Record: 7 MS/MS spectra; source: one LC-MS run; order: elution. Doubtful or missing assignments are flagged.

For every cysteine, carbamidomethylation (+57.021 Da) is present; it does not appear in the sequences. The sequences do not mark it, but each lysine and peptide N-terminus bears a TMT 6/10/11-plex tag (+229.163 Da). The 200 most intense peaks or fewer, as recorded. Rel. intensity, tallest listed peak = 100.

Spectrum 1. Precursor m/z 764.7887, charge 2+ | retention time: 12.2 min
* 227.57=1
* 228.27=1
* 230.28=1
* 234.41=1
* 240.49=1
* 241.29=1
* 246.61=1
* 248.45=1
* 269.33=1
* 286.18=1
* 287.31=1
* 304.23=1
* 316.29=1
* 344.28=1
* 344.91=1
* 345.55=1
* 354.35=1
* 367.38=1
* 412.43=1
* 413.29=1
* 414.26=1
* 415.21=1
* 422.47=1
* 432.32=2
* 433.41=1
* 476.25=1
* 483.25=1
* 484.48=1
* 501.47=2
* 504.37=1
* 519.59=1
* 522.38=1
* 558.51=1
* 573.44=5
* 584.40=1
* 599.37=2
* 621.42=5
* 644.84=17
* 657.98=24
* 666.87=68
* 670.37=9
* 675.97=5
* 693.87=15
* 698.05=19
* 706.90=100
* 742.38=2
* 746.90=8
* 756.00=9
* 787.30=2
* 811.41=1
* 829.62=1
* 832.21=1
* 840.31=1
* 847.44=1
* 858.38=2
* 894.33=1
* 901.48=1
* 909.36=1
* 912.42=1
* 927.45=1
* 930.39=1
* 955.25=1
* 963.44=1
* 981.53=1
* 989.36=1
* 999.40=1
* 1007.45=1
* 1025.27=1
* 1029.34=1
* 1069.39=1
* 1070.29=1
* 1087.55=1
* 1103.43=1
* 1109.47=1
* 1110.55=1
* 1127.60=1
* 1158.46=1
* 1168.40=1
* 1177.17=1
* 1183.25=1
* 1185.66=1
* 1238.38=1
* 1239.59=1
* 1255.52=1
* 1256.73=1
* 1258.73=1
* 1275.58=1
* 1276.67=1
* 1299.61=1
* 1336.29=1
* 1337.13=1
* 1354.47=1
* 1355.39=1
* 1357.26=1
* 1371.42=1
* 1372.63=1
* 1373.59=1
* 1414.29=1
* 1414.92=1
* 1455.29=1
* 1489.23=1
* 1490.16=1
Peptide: NCS(+79.97)ASTS(+79.97)QER
Confidence: toss-up, 60%
Close rivals: NCS(+79.97)AS(+79.97)TSQER (long shot, 25%)
The peaks do not settle the modification site.
Annotation, assuming the first:
y3	432.32
y3 iso1	433.41
y4-98	501.47
b3-98	573.44
b4	742.38
p-18(2+)	756.00
y7	858.38
y8-98	927.45

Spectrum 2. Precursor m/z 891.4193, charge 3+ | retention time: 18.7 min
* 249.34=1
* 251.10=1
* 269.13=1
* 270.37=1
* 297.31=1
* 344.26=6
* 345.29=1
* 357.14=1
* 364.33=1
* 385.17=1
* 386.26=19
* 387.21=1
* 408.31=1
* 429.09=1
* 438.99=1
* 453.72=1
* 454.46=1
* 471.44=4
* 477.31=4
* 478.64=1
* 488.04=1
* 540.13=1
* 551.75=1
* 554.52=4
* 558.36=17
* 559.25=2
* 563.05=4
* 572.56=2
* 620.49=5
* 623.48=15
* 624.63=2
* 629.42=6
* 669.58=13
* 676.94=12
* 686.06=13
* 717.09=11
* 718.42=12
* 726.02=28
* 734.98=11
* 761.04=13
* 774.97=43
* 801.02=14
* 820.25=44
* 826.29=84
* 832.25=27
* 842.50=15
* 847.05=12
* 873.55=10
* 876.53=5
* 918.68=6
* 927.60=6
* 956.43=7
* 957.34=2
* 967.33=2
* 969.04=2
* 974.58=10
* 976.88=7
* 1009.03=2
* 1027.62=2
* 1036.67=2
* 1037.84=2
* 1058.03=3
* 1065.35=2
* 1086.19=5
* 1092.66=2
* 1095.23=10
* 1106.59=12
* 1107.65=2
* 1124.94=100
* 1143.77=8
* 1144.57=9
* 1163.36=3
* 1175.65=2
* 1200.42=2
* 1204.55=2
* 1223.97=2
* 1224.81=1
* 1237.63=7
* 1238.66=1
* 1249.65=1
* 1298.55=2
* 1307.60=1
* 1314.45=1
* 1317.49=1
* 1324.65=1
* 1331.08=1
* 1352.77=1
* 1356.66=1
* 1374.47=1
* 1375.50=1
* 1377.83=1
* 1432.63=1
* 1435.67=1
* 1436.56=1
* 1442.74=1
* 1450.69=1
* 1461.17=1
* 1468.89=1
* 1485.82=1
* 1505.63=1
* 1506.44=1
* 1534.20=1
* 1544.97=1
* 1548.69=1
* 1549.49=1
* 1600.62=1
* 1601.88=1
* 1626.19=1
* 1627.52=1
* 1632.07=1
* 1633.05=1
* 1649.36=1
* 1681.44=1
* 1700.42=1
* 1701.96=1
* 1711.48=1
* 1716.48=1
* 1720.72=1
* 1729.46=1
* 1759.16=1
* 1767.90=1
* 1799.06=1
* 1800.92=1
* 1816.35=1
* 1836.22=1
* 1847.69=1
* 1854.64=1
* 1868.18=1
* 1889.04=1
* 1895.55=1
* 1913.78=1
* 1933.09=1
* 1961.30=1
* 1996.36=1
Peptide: RPAS(+79.97)PSS(+79.97)PEHLPATPAESPAQR
Confidence: likely, 65%
Close rivals: RPASPS(+79.97)S(+79.97)PEHLPATPAESPAQR (long shot, 20%); RPAS(+79.97)PS(+79.97)SPEHLPATPAESPAQR (long shot, 10%)
The peaks do not settle the modification site.
Annotation, assuming the first:
y6(2+)	344.26
b1	386.26
b1 iso1	387.21
y4	471.44
y5	558.36
y5 iso1	559.25
y11(2+)	563.05
b4-98	623.48
b4-98 iso1	624.63
b10-98(2+)	669.58
b10(2+)	718.42
b11-98(2+)	726.02
b18(3+)	734.98
b11(2+)	774.97
y15(2+)	801.02
y18-98(2+)	927.60
y9	956.43
y9 iso1	957.34
b7-98	974.58
y18(2+)	976.88
y10	1027.62
b17(2+)	1058.03
y21-98(2+) or y20(2+)	1095.23
y11-18	1106.59
y11-18 iso1	1107.65
y11	1124.94
y21(2+)	1143.77
y12	1237.63
y12 iso1	1238.66

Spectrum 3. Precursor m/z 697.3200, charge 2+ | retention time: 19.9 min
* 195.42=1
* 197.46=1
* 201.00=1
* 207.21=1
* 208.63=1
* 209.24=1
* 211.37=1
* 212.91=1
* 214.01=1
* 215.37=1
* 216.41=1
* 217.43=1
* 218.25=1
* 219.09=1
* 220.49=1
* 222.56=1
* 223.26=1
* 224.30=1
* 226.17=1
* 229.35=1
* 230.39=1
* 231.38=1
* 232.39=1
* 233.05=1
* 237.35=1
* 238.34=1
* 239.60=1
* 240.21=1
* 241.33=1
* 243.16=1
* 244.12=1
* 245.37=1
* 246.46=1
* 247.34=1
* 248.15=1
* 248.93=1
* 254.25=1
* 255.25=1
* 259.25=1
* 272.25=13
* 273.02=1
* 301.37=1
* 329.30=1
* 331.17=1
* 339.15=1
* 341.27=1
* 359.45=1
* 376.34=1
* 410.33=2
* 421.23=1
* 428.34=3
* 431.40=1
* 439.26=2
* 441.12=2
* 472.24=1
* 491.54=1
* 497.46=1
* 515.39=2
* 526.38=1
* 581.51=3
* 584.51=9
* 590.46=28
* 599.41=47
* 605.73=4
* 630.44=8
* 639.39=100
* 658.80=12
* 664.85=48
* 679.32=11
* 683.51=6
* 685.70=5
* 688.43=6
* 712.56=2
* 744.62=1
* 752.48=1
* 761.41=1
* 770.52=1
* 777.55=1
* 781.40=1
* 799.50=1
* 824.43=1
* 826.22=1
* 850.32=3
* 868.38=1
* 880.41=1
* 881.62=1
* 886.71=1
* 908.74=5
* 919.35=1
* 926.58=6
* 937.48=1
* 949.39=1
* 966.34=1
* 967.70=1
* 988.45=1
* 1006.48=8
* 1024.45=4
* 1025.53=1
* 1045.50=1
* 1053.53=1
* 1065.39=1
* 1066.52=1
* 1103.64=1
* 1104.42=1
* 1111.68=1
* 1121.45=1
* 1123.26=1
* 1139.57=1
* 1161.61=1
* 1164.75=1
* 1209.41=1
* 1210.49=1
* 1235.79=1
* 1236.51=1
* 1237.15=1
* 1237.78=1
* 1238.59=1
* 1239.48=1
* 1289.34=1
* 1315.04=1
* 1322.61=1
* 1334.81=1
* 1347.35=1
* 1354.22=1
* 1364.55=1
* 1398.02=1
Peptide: VVSS(+79.97)VSSS(+79.97)PR
Confidence: toss-up, 55%
Close rivals: VVS(+79.97)SVSSS(+79.97)PR (long shot, 10%); VVSS(+79.97)VS(+79.97)SSPR (long shot, 10%)
The peaks do not settle the modification site.
Annotation, assuming the first:
y2	272.25
b4-98	584.51
b5-98	683.51
p-18(2+)	688.43
y6	712.56
b8-98	1024.45
b8-98 iso1	1025.53

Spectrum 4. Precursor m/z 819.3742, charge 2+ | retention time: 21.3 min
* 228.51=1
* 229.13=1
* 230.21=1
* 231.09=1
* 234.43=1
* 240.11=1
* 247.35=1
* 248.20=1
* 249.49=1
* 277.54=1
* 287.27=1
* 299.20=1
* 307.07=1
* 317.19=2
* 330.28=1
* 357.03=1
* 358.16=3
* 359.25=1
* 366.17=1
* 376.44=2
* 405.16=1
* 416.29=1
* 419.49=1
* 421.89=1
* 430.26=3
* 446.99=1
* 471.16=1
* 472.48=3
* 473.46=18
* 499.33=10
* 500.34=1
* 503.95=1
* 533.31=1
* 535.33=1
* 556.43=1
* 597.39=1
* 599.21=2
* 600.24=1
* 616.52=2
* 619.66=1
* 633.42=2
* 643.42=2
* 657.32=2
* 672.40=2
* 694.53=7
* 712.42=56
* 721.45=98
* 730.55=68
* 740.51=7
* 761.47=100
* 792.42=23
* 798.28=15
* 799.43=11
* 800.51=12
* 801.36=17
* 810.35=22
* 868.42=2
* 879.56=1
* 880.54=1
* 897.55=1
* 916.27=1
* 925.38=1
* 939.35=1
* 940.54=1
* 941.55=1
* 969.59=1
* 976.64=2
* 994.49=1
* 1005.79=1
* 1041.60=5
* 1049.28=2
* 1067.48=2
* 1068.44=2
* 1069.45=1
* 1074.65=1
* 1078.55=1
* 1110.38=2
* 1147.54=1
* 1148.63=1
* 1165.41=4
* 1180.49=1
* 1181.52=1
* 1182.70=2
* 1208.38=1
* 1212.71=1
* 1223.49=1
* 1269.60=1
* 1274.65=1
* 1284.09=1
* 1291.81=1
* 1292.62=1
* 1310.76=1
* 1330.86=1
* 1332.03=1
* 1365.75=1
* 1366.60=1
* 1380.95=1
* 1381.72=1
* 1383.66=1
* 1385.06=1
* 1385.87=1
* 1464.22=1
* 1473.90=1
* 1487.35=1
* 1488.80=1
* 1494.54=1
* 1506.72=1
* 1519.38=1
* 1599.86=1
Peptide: SLS(+79.97)GSS(+79.97)PCPK
Confidence: very likely, 90%
Calculated monoisotopic mass: 1636.7339 Da
Error: -0.0 ppm
Cleavages seen: 4 of 9
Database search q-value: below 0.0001
Annotation:
b2	430.26
y7-98(2+)	472.48
y2	473.46
b3-98	499.33
b3-98 iso1	500.34
b4-98	556.43
y4-18	712.42
y4	730.55
y7	1041.60
b8-98	1067.48
b8-98 iso1	1068.44
b8	1165.41

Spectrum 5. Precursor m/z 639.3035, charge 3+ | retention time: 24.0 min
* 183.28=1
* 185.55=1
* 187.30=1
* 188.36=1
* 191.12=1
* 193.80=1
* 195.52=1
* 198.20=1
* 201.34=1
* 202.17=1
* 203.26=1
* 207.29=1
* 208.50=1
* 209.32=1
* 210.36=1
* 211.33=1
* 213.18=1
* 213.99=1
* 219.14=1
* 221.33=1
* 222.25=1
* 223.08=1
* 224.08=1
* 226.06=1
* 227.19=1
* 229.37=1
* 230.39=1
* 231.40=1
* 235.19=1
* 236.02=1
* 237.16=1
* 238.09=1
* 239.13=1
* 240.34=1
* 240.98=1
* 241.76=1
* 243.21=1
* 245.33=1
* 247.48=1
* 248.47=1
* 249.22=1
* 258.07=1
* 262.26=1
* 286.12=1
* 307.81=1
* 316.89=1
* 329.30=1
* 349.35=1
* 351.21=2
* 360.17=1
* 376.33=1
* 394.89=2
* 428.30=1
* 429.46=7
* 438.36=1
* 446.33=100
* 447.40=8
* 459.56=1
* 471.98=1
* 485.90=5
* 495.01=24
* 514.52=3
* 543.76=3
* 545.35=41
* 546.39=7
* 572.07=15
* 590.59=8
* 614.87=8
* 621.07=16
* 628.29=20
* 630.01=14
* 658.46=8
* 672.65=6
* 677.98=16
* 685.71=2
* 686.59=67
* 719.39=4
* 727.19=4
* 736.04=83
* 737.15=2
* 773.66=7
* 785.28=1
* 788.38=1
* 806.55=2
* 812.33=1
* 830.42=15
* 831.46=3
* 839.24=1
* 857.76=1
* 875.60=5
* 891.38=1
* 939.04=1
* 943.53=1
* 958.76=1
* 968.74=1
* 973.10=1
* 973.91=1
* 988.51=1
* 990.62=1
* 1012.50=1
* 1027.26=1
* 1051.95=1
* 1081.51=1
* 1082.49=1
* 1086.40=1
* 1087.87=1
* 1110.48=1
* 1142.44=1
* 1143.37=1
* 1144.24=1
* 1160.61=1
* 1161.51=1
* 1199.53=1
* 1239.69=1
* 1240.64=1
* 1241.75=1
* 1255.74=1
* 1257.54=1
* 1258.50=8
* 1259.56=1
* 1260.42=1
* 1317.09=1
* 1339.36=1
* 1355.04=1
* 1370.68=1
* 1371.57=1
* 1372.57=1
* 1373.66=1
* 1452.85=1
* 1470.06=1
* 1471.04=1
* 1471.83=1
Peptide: SGGNSSSS(+79.97)LGDIVPSSR
Confidence: toss-up, 45%
Close rivals: SGGNSSS(+79.97)SLGDIVPSSR (long shot, 25%); S(+79.97)GGNSSSSLGDIVPSSR (long shot, 20%)
The peaks do not settle the modification site.
Annotation, assuming the first:
y4	446.33
y4 iso1	447.40
b9-98(2+)	495.01
b9(2+)	543.76
y5 or b4	545.35
b10(2+)	572.07
y11-18(2+)	590.59
b11-18(2+)	621.07
b11(2+)	630.01
y6	658.46
y13(2+) or b12(2+)	686.59
b6	719.39
b13(2+)	736.04
b7	806.55
y8	830.42
y8 iso1	831.46
b8-98	875.60
b11	1258.50
b11 iso1	1259.56

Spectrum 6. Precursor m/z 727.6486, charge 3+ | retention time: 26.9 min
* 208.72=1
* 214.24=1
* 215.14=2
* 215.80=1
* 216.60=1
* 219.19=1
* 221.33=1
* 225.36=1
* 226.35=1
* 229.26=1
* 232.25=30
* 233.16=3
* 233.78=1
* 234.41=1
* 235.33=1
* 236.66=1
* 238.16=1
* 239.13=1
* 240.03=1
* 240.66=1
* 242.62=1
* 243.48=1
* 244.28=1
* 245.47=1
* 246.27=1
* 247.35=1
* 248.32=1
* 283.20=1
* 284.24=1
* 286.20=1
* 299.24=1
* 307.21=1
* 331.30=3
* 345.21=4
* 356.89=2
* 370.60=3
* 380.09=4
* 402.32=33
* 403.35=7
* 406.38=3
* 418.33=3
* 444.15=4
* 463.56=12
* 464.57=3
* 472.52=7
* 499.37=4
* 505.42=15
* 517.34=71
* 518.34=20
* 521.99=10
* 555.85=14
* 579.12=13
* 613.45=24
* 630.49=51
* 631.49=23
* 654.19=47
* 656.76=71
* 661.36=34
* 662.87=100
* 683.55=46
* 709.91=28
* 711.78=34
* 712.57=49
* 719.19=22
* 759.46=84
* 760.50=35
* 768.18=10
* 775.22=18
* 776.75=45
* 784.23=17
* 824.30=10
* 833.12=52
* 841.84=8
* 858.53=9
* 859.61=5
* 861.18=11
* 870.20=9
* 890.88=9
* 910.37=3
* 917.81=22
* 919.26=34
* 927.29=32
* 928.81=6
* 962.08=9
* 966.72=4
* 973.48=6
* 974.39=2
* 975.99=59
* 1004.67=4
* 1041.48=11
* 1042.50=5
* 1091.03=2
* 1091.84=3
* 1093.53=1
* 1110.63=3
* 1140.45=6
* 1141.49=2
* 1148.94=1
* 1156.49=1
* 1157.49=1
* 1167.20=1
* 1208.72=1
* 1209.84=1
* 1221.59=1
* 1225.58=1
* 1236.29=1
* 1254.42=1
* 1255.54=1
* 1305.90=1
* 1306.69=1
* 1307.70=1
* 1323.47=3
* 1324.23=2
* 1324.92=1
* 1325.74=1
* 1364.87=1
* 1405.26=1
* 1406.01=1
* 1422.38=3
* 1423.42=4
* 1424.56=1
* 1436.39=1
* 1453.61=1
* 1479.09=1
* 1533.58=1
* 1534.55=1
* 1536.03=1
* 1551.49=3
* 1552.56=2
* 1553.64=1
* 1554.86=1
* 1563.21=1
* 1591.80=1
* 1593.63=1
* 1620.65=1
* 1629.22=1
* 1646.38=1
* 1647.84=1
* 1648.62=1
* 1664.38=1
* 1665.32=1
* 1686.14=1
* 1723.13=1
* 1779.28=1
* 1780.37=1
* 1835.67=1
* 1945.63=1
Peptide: TSSSS(+79.97)PANS(+79.97)DVEIDGIGR
Confidence: toss-up, 50%
Close rivals: TSSS(+79.97)SPANS(+79.97)DVEIDGIGR (long shot, 25%); TSS(+79.97)SSPANS(+79.97)DVEIDGIGR (long shot, 15%); TS(+79.97)SSSPANS(+79.97)DVEIDGIGR (long shot, 5%)
The peaks do not settle the modification site.
Annotation, assuming the first:
y2	232.25
b1	331.30
y3	345.21
y4	402.32
y4 iso1	403.35
b2	418.33
y5-18	499.37
b3	505.42
y5	517.34
y5 iso1	518.34
y10-98(2+)	521.99
b9-98(2+)	555.85
y11-98(2+)	579.12
b10-98(2+) or y6-17	613.45
y6	630.49
y6 iso1	631.49
b5-98	661.36
b11(2+) or y13(2+)	711.78
y7	759.46
y7 iso1	760.50
b12(2+)	776.75
b13-98(2+)	784.23
b13-18(2+) or b13-17(2+)	824.30
b13(2+)	833.12
y8	858.53
y8 iso1	859.61
b15-98(2+)	870.20
b15(2+)	919.26
y9	973.48
y9 iso1	974.39
b8	1041.48
b9-98	1110.63
y10	1140.45
y10 iso1	1141.49
b10-98	1225.58
b10	1323.47

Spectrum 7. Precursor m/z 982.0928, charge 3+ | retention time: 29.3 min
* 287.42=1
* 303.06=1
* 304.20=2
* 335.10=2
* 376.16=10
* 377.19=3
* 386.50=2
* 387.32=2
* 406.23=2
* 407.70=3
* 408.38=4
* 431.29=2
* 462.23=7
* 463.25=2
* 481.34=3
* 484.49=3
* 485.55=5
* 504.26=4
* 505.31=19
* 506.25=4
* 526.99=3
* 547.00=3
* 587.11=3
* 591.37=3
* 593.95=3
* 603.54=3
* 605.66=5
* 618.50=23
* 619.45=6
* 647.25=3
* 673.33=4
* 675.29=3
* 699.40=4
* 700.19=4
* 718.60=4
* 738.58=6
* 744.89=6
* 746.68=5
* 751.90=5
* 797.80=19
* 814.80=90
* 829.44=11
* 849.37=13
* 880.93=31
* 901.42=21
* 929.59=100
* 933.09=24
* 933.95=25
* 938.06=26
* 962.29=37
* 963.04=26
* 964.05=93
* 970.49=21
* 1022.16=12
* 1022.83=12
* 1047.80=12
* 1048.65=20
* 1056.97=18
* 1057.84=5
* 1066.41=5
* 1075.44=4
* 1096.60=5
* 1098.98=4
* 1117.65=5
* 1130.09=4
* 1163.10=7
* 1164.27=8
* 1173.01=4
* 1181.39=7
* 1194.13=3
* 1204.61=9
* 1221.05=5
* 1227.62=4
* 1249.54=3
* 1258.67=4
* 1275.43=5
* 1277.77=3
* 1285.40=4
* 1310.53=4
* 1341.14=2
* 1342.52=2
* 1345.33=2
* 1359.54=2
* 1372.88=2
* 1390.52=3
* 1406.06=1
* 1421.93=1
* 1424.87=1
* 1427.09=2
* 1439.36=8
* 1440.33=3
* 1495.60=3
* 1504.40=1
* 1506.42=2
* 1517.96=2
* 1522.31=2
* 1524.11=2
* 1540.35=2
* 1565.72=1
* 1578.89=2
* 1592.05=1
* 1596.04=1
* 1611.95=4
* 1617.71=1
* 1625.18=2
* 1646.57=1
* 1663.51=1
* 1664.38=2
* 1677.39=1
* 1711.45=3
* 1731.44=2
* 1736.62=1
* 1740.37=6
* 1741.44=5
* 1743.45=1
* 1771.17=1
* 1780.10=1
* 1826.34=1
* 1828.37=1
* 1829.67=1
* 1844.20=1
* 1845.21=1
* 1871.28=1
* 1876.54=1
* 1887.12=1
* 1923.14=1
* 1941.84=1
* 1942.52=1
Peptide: SS(+79.97)SNDS(+79.97)VDEETAESDTSPVLEK
Confidence: long shot, 35%
Close rivals: SSS(+79.97)NDS(+79.97)VDEETAESDTSPVLEK (long shot, 30%); SS(+79.97)S(+79.97)NDSVDEETAESDTSPVLEK (long shot, 15%); S(+79.97)SSNDS(+79.97)VDEETAESDTSPVLEK (long shot, 10%)
The peaks do not settle the modification site.
Annotation, assuming the first:
y1	376.16
y1 iso1	377.19
y5(2+)	407.70
y2	505.31
y2 iso1	506.25
b4-98	587.11
y3	618.50
y3 iso1	619.45
y4-18	699.40
y5	814.80
y6	901.42
b15-18(2+)	963.04
b16(2+)	1022.83
b17-18(2+)	1056.97
b7	1066.41
y8	1117.65
b8	1181.39
y9	1204.61
b9	1310.53
b10	1439.36
b10 iso1	1440.33
b13	1740.37
b13 iso1	1741.44

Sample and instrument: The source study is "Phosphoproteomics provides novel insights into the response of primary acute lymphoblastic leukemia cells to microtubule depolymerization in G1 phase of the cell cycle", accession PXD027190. The sample under study is from Homo sapiens. Experimental condition: strain: ALL-5 primary acute lymphoblastic leukemia cells; material: cells (G1 phase, elutriated); health: acute lymphoblastic leukemia; medium: Iscove's Modified Dulbecco's Medium with supplements; extract: phosphopeptide enriched (TiO2 and Fe-NTA). Protease used: trypsin. Instrument | Orbitrap Fusion Lumos. Low-resolution MS/MS; allow 0.5 m/z on fragment masses.